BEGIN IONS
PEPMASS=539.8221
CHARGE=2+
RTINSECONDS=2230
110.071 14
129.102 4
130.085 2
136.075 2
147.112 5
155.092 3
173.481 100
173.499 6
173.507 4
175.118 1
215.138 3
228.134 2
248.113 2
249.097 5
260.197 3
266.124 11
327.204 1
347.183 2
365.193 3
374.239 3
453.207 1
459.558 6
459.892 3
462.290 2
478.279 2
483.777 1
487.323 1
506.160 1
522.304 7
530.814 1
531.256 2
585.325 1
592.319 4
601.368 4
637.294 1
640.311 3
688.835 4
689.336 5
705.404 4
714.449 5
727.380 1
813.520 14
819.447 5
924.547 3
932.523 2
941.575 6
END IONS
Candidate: HQVININLK (secure, 99%)
Mods: none
Formula: C48H83N15O13
Precursor error: +0.2 ppm
Intensity explained: 40%
Backbone bonds with an ion: 8 of 8
Observed mass: 1077.630 Da
Fragment ions: 147.112 -> y1, 260.197 -> y2, 374.239 -> y3, 487.323 -> y4, 601.368 -> y5, 714.449 -> y6, 813.520 -> y7, 941.575 -> y8, 266.124 -> b2, 365.193 -> b3, 478.279 -> b4, 592.319 -> b5, 705.404 -> b6, 819.447 -> b7, 932.523 -> b8, 129.102 -> y1-H2O, 130.085 -> y1-NH3, 924.547 -> y8-NH3, 248.113 -> b2-H2O, 249.097 -> b2-NH3, 347.183 -> b3-H2O, 530.814 -> parent-H2O^2, 327.204 -> VIN internal, 110.071 -> H immonium

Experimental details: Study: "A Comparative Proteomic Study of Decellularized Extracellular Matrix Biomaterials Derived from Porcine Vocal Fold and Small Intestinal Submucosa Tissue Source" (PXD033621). The sample material stems from Sus scrofa. Sample details: material: vocal fold; treatment: native (not decellularized). Peptides were produced with trypsin as the protease. For these measurements the instrument was Orbitrap Fusion.